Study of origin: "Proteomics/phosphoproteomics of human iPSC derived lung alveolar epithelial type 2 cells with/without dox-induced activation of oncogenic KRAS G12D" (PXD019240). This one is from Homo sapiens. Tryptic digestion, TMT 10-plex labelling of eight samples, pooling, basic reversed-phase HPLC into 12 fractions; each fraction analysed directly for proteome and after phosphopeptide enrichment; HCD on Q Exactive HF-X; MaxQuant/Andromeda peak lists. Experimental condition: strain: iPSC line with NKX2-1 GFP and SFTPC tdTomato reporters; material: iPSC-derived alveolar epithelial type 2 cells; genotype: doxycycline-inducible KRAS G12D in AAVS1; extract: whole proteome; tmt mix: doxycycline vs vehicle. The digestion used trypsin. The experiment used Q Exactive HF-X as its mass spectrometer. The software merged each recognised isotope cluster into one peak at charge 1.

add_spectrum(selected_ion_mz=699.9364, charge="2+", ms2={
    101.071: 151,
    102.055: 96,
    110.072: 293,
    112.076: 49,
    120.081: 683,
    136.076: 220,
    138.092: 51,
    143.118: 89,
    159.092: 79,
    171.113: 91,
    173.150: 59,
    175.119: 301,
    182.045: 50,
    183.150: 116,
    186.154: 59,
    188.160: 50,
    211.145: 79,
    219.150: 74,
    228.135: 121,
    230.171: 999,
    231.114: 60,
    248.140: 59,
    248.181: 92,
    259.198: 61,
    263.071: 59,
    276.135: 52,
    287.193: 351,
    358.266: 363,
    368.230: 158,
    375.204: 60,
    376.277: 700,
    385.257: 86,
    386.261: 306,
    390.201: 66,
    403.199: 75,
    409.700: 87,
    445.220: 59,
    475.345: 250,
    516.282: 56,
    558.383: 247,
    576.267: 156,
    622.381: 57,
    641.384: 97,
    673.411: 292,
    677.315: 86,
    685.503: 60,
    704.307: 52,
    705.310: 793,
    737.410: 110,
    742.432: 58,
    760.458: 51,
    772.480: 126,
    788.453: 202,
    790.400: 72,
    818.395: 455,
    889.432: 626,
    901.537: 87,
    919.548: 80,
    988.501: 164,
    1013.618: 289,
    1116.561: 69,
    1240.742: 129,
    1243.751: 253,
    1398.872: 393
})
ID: (+229.16)-GVPTGFILPIR
Confidence in the match: 99%
Chemical formula: C64[13C]4H112N15[15N]O15; Precursor error: -1.1 ppm; Backbone bonds with an ion: 7 of 10; Protein match: C-1-tetrahydrofolate synthase, cytoplasmic (MTHFD1, P11586); Residues: 879-889; Organism: Homo sapiens; Neutral mass: 1397.858 Da; Order not shown by the fragments: P3-G5, P9-I10
Explained peaks: 230.171 (tag ion), 120.081 (F immonium), 1398.872 (precursor), 358.266 (a(2)), 287.193 (b(1)), 386.261 (b(2)), 175.119 (y(1)), 1013.618 (y(9)), 788.453 (b(6)), 368.230 (y(3)-NH3), 641.384 (b(5)), 901.537 (b(7)), 385.257 (y(3)), 403.199 (int. PTGF), 259.198 (a(1)), 516.282 (int. PTGFI), 760.458 (a(6))